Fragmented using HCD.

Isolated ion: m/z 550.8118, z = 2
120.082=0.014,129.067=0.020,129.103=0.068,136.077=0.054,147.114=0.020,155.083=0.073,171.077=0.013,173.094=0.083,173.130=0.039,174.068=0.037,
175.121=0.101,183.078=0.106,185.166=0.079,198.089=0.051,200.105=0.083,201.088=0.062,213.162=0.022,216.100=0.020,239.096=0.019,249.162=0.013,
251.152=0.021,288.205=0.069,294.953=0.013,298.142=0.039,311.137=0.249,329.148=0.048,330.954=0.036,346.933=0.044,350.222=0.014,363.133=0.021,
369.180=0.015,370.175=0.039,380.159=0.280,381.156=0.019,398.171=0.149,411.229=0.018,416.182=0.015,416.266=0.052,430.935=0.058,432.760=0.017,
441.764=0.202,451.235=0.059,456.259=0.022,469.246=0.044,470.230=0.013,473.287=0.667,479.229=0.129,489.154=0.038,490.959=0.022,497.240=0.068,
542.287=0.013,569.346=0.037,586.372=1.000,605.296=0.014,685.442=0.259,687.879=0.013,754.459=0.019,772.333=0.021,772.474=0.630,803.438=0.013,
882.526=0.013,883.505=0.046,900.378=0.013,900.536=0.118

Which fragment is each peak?
173.094 → a2
175.121 → y1
183.078 → b2-H2O
185.166 → int. VL-CO
198.089 → int. QS-H2O
200.105 → int. AQ
201.088 → b2
213.162 → int. VL
216.100 → int. QS
288.205 → y2
311.137 → b3-H2O
329.148 → b3
398.171 → b4-H2O
416.182 → b4
416.266 → y3
441.764 → y8-H2O++
456.259 → y4-NH3
473.287 → y4
497.240 → b5-H2O
569.346 → y5-NH3
586.372 → y5
685.442 → y6
754.459 → y7-H2O
772.474 → y7
882.526 → y8-H2O
883.505 → y8-NH3
900.536 → y8

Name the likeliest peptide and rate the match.
* EAQSVLGQLR | almost certain, 99%

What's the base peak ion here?
m/z 586.372, ion y5, the last 5 residues (LGQLR), charge 1+.

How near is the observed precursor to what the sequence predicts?
By calculation the m/z is 550.8066, which means an error of +9.5 ppm.